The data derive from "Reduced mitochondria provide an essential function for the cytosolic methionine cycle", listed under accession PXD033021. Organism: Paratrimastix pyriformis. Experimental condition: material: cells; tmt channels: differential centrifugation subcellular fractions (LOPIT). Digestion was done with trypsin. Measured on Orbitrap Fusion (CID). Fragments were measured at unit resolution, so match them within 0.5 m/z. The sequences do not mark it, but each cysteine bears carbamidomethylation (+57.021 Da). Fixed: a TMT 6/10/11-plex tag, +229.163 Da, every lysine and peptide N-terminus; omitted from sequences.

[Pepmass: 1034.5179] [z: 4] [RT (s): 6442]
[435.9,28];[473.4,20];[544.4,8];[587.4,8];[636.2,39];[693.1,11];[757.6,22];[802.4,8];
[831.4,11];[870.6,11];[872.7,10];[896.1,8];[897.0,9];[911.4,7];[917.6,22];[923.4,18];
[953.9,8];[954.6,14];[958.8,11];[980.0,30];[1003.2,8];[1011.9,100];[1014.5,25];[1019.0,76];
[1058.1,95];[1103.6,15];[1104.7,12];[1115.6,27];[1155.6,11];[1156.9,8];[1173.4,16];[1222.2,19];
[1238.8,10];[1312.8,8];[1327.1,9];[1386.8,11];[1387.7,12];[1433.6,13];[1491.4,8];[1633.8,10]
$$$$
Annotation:
- 473.4: y2+ +PK
- 544.4: y3+ +A
- 802.4: y5+ +EE
- 917.6: y6+ +D
- 1103.6: y7+ +W
- 1386.8: y10+ +PAD
- 872.7: y11++ +K
- 958.8: y13++ +AT
- 1433.6: y21++
- 587.4: b1+ +K
- 870.6: b4+ +PAD
- 435.9: b4++
- 636.2: b7++ +WVD
- 693.1: b8++ +N
- 757.6: b9++ +E
- 953.9: b12++ +M[Oxidation]MD
- 1011.9: b21+++ or b13++
- 1104.7: y7+ isotope
- 1387.7: y10+ isotope
Sequences that fit: {"KPADWVDNEM[Oxidation]MDDPTATKPADWDEEAPK": 0.55, "KPADWVDNEMM[Oxidation]DDPTATKPADWDEEAPK": 0.45}
Too few site-determining ions to place the modification firmly.
From protein: Calnexin (PAPYR_413, A0ABQ8UVM9)
Location: 669-696
Taxon: Paratrimastix pyriformis
Observed mass: 4134.042 Da